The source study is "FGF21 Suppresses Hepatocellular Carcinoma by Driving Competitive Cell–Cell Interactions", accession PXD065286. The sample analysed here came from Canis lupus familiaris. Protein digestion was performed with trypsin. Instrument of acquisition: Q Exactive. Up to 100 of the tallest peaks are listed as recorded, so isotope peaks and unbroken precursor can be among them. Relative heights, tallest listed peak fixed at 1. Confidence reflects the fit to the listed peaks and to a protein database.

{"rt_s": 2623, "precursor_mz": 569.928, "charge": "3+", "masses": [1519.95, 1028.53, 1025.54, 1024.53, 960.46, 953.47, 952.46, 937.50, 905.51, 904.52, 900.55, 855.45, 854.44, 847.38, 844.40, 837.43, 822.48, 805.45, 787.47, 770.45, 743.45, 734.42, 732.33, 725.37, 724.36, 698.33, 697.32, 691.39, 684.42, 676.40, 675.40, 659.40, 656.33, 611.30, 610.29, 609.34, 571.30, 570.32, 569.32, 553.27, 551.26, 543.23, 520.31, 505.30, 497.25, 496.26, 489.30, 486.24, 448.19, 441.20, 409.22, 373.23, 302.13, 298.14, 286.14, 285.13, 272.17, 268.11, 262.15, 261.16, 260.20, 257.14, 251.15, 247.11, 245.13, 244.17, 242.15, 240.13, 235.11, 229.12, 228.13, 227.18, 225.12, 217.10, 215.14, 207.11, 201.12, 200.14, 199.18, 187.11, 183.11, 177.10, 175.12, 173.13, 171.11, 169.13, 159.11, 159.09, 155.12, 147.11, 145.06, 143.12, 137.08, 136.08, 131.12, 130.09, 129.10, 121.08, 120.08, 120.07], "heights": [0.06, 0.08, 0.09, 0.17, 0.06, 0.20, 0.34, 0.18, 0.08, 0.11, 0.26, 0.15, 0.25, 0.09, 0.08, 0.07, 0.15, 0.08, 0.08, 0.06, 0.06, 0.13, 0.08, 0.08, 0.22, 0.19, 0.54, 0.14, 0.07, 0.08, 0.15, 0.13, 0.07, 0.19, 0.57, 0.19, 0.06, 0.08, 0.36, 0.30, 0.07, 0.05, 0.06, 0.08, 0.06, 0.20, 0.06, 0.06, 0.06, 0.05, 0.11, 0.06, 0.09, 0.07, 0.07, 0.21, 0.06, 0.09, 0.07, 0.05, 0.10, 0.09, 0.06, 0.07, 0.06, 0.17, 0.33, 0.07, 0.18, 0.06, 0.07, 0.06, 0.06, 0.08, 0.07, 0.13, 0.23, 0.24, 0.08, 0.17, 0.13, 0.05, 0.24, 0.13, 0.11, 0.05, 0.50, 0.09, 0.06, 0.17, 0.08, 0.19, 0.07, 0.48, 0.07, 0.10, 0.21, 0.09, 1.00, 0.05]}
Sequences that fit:
1) GSIGGGFSSGGFSGGSFSR (0.50)
2) GSLGGGFSSGGFSGGSFSR (0.50)
These differ only by I and L, which have the same mass.
Fragment annotation for the first candidate: 120.08 = imm F, 121.08 = imm F 13C, 145.06 = b2, 175.12 = y1, 228.13 = int. IGG, 240.13 = b3-H2O, 245.13 = y2-NH3, 262.15 = y2, 409.22 = y3, 496.26 = y4, 553.27 = y5, 610.29 = y6, 697.32 = y7, 698.33 = y7 13C, 732.33 = b9-H2O, 844.40 = y8